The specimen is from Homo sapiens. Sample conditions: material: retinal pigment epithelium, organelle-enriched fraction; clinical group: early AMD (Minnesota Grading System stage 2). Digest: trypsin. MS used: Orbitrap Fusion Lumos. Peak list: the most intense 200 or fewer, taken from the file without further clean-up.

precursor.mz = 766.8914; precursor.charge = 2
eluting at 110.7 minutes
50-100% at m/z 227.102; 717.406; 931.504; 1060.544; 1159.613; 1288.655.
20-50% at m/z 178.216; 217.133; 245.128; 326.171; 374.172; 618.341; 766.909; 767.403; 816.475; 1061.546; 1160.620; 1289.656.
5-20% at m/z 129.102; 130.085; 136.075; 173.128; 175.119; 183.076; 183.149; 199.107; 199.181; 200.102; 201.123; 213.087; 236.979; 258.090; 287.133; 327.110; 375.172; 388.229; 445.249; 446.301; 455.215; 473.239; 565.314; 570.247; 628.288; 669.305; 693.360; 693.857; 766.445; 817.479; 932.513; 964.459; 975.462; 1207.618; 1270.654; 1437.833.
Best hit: FPEVEDVVMVNVR (very strong)
PTMs: none | Formula: C68H109N17O21S | Explained intensity: 74% | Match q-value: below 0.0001 | Protein: Eukaryotic translation initiation factor 2 subunit 1 (EIF2S1, P05198) | Location: 13-25 | Species: Homo sapiens | Measured neutral mass: 1531.768 Da | Order not shown by the fragments: M9-V10, N11-V12
Annotated peaks: 1060.544 (y9); 1159.613 (y10); 931.504 (y8); 1288.655 (y11); 227.102 (int. PE); 717.406 (y6); 816.475 (y7); 1061.546 (y9 isotope); 618.341 (y5); 374.172 (b3); 1160.620 (y10 isotope); 1289.656 (y11 isotope); 326.171 (int. PEV); 217.133 (a2); 245.128 (b2); 199.107 (int. PE-CO); 175.119 (y1); 932.513 (y8 isotope); 455.215 (int. PEVE); 388.229 (y3); 693.360 (y12²⁺); 473.239 (b4); 693.857 (y12²⁺ isotope); 1270.654 (y11-H2O); 669.305 (int. PEVEDV); 817.479 (y7 isotope); 375.172 (b3 isotope)